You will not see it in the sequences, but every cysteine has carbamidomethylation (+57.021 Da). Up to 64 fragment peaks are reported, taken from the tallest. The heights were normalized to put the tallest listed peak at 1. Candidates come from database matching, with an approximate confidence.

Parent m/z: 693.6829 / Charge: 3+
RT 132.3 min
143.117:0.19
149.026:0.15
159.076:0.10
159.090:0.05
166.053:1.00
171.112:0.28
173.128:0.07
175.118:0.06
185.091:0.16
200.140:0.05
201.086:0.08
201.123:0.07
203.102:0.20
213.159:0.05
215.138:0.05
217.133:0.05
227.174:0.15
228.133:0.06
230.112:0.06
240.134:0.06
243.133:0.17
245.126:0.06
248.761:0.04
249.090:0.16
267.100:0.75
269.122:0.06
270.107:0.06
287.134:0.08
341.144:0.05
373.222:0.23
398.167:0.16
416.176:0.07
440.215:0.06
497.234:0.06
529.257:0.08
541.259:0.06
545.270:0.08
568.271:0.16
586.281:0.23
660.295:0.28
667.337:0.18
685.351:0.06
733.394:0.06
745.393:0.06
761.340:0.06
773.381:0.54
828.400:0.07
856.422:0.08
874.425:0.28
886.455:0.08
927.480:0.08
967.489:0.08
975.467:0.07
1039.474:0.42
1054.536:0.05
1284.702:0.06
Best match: VAEGTQVLELPFKGDDITM(+15.99) 0.90
Chemical formula: C91H147N21O32S | Mass error: +1.3 ppm | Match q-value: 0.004 | Precursor neutral mass: 2078.027 Da | Termini: one end was not made by the enzyme | Residues the ladder does not order: V1-A2, E3-Q6, L8-E9, P11-I17
Explained peaks:
143.117 a2
159.076 int(GT)
166.053 y1
171.112 b2
200.140 int(QV-28)
201.086 int(AE)
203.102 y2-64
213.159 int(VL)
215.138 int(IT)
217.133 int(PF-28)
228.133 int(QV)
230.112 int(TQ)
243.133 int(LE)
245.126 int(PF)
249.090 y2-18
267.100 y2
269.122 int(GTQ-18)
287.134 int(GTQ)
373.222 int(PFK)
416.176 int(EGTQ)
440.215 b5-18
545.270 int(PFKGD)
568.271 b6-18
586.281 b6
660.295 int(PFKGDD)
667.337 b7-18
685.351 b7
927.480 b9
1039.474 y9

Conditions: The proteins had been digested by trypsin. Instrument used: Q Exactive Plus.